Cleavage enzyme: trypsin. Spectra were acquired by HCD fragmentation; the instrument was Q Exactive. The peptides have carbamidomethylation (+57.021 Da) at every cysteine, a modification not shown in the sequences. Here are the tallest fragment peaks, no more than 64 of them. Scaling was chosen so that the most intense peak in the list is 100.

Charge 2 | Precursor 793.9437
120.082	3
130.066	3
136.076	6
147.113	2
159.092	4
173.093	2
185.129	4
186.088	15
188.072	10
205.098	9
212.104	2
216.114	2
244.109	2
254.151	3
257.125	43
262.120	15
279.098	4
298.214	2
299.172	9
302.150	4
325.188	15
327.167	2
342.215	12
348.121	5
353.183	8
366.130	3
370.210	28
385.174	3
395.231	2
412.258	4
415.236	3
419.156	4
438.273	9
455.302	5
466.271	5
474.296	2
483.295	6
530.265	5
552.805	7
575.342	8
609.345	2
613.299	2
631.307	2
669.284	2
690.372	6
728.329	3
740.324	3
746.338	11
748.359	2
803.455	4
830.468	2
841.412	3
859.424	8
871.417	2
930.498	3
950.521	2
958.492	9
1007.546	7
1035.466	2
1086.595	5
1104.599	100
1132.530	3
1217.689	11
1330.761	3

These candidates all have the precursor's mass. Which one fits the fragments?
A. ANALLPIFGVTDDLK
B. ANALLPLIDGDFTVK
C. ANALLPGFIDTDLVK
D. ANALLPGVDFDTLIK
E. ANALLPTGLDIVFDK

C, ANALLPGFIDTDLVK. The b and y ions that match come to 12 for A, 11 for B, 16 for C, 12 for D and 11 for E.

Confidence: almost certain, 99%
Peak assignments: 120.082 Imm-F, 147.113 y1, 185.129 int(AL), 186.088 b2, 205.098 int(GF), 257.125 b3, 298.214 int(ALL), 299.172 int(NAL), 302.150 int(PGF), 342.215 a4, 353.183 b4-NH3, 370.210 b4, 412.258 int(NALL), 415.236 int(LPGF), 455.302 a5, 466.271 b5-NH3, 474.296 y4, 483.295 b5, 530.265 int(PGFID), 552.805 y10(2+), 575.342 y5, 609.345 y11(2+), 690.372 y6, 803.455 y7, 950.521 y8, 1007.546 y9, 1086.595 y10-H2O, 1104.599 y10, 1217.689 y11, 1330.761 y12